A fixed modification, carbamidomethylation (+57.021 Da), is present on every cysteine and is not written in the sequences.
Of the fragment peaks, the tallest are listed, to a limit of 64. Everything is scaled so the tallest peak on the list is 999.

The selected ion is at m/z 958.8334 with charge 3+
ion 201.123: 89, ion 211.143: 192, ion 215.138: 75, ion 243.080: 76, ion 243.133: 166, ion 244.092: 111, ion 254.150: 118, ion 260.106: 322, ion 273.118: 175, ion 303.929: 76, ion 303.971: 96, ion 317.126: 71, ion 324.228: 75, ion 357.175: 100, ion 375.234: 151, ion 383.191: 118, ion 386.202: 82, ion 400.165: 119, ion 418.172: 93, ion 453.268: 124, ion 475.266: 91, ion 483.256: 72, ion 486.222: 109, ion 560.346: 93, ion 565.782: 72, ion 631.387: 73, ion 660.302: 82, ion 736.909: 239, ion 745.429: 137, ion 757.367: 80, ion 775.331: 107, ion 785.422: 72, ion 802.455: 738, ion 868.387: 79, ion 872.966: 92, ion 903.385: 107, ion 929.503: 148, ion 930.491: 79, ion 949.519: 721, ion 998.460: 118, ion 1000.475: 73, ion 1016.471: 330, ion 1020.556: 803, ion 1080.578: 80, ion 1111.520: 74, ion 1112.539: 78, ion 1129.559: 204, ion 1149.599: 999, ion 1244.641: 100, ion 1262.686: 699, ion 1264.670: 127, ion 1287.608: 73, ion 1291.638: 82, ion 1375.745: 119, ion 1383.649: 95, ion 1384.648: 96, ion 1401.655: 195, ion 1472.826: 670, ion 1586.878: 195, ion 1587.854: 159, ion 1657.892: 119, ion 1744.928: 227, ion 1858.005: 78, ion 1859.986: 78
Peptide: none found

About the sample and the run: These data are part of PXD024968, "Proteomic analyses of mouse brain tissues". Sample source (organism): Mus musculus. Proteins were subjected to digestion with trypsin. Instrument = Q Exactive HF; fragmentation = HCD.